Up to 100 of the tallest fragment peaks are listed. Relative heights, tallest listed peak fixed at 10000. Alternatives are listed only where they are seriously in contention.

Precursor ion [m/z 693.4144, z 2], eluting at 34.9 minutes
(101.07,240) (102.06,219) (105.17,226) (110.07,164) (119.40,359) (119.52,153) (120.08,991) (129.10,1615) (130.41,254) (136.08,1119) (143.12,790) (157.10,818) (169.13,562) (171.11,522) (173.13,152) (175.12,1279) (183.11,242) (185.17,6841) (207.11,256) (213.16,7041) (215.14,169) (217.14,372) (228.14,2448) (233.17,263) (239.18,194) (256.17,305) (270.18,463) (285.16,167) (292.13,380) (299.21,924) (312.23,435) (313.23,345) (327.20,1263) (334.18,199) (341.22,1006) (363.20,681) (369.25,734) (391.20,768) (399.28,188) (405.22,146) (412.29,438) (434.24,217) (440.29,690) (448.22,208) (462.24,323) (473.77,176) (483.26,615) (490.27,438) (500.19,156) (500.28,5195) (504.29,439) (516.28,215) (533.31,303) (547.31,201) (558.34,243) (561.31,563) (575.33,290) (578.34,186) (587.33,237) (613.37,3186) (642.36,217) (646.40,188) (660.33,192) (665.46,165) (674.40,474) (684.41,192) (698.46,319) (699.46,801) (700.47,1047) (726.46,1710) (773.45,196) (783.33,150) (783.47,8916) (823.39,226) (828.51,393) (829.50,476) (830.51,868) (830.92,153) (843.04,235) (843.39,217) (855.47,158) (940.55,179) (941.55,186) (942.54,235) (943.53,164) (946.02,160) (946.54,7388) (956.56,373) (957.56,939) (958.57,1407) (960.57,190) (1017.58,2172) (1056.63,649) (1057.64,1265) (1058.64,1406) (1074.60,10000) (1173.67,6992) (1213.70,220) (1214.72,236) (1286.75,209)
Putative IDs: {"VIVGAYGLLPVER": "uncertain", "VIVGAYGILPVER": "uncertain"}
Neutral mass: 1384.814 Da
Annotated peaks (top candidate): 102.06: E immonium, 129.10: internal-VG-CO, 136.08: Y immonium, 143.12: internal-GL-CO, 157.10: internal-VG, 171.11: internal-GL, 175.12: y1, 185.17: a2, 213.16: b2, 228.14: internal-VGA, 270.18: internal-IVG, 292.13: internal-GAY, 312.23: b3, 334.18: internal-YGL, 341.22: internal-IVGA, 369.25: b4, 391.20: internal-VGAY, 412.29: a5, 440.29: b5, 473.77: y8++, 483.26: y4-NH3, 500.28: y4, 578.34: y11-H2O++, 587.33: y11++, 613.37: y5, 642.36: b7-H2O, 684.41: parent-H2O++, 726.46: y6, 773.45: b8, 783.47: y7, 946.54: y8, 1017.58: y9, 1074.60: y10, 1173.67: y11, 1286.75: y12

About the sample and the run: organism=Desulfofundulus sp. TPOSR. Recorded for this sample: strain: TPOSR (DSM 110707); genome: GCF_011393055.1; material: cells; treatment: lactate (20 mM) as electron donor; time: mid-exponential phase. Proteins were cut into peptides with trypsin. The peptide ions were fragmented by HCD; the mass spectrometer was Orbitrap Exploris 480.